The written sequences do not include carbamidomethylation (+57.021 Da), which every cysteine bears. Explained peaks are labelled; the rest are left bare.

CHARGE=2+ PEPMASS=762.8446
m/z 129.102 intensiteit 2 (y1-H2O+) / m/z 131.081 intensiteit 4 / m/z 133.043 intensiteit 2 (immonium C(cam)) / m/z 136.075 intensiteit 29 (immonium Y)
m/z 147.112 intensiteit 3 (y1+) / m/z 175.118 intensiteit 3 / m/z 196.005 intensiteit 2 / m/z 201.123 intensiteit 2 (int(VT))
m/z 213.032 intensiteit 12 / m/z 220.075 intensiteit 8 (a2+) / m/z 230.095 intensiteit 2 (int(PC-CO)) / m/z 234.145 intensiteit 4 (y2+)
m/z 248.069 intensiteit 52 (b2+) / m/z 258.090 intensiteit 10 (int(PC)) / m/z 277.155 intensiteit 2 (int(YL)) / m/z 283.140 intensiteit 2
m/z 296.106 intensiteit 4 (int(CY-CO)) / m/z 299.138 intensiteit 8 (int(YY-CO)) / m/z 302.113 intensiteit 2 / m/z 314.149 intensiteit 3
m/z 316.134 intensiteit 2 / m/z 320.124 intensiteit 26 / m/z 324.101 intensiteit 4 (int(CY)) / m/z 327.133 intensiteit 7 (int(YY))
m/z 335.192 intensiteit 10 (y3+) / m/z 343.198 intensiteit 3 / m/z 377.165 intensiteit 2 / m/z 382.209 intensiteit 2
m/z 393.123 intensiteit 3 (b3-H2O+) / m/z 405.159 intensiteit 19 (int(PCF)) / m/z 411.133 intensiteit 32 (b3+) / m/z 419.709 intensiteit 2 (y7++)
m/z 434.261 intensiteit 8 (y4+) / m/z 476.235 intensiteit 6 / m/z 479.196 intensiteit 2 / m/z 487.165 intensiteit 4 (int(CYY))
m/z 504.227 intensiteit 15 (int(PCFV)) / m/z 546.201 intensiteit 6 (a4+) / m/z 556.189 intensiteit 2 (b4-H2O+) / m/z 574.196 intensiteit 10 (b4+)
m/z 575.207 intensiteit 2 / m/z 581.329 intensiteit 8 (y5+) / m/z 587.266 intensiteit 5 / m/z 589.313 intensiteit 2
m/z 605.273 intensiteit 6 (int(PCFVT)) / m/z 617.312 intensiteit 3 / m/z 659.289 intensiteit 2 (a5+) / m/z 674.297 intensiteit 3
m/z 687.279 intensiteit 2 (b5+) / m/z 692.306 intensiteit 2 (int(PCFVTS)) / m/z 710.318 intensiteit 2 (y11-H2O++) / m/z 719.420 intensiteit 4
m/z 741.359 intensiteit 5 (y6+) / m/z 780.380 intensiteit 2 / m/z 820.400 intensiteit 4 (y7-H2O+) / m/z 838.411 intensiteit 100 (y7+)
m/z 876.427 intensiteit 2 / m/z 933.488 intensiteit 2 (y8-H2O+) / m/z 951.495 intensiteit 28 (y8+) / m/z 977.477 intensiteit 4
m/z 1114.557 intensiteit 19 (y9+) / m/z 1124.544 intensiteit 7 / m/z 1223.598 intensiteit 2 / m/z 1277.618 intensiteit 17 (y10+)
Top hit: SCYYLPCFVTSK, probability 0.99
Modifications: only the fixed ones
Theoretical neutral mass: 1523.6789 Da
Intensity explained: 81%
Bonds covered: 10 of 11
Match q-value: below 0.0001
Protein match: Metalloproteinase inhibitor 3 (TIMP3, P35625)
Residues: 149-160
Protein's organism: Homo sapiens
Order not fixed by the main ion series: S1-C2

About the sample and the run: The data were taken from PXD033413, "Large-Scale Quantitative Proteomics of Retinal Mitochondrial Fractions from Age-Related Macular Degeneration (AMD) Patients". The sample was sourced from Homo sapiens. Conditions of this sample: material: retinal pigment epithelium, organelle-enriched fraction; clinical group: early AMD (Minnesota Grading System stage 2). Proteins were cut into peptides with trypsin. Acquired on Orbitrap Fusion Lumos.